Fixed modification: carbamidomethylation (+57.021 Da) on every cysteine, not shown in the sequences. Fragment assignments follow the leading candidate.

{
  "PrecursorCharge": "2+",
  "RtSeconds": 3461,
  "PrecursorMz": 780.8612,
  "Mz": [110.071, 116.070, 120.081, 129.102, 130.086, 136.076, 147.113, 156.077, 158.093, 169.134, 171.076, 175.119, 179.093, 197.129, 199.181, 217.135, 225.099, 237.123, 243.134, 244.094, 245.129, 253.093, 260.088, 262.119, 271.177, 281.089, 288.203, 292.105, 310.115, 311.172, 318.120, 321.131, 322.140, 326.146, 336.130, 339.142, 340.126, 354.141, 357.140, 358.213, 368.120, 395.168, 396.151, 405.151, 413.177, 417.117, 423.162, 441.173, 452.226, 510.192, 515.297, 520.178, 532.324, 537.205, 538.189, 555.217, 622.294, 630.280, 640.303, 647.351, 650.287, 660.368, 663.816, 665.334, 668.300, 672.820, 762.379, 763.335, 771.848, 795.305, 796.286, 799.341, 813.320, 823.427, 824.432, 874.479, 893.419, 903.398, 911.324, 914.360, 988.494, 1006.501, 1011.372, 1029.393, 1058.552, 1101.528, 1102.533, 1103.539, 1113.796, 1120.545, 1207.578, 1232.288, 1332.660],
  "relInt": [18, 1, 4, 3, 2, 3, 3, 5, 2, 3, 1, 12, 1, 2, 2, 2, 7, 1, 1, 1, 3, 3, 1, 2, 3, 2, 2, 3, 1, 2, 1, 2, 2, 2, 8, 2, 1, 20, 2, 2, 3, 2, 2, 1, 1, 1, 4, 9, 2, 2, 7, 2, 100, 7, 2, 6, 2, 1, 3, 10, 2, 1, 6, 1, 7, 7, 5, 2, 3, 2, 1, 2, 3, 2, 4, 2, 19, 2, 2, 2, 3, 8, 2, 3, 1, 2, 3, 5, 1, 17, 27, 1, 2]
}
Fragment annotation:
175.12,y1 +R
288.20,y2 +I
532.32,y4 +PF
647.35,y5 +D
762.38,y6 +D
893.42,y7 +M
1006.50,y8 +I
1120.55,y9 +N
1207.58,y10 +S
672.82,y11²⁺ +H
354.14,b3 +TN[Deamidated]H
441.17,b4 +S
555.22,b5 +N
668.30,b6 +I
799.34,b7 +M
914.36,b8 +D
1029.39,b9 +D
158.09,y1-NH3
271.18,y2-NH3
515.30,y4-NH3
988.49,y8-H2O
1102.53,y9-H2O
663.82,y11-H2O²⁺
336.13,b3-H2O
423.16,b4-H2O
537.21,b5-H2O
538.19,b5-NH3
650.29,b6-H2O
326.15,a3
413.18,a4
640.30,a6
771.85,precursor-H2O²⁺
217.14,int. PF-CO
225.10,int. HS
245.13,int. PF
253.09,int. N[Deamidated]H
321.13,int. HSN-H2O
339.14,int. HSN
340.13,int. N[Deamidated]HS
358.21,int. PFI
452.23,int. HSNI
110.07,Imm-H
120.08,Imm-F
Peptide: TN[Deamidated]HSNIMDDPFIR
Probability correct: 99%
Lower-ranked matches: none in contention
PTMs: deamidation on N2
Molecular formula: C66H101N19O23S
Calculated mass: 1559.7038 Da
Precursor mass error: +2.6 ppm
Bond coverage: 10 of 12
Source protein: COP9 signalosome complex subunit 2 (COPS2, P61201)
Protein's organism: Homo sapiens
Measured neutral mass: 1559.708 Da
Stretches of unproven order: T1-N2, P10-F11

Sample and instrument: Source species: Homo sapiens. Sample conditions: clinical group: histologically normal; time: adult; material: retina; extract: basic reversed-phase peptide fractionation; method: basic reversed-phase fractionation, LTQ Orbitrap Elite; fraction: 03. Cleaved with trypsin. Dissociation method: HCD.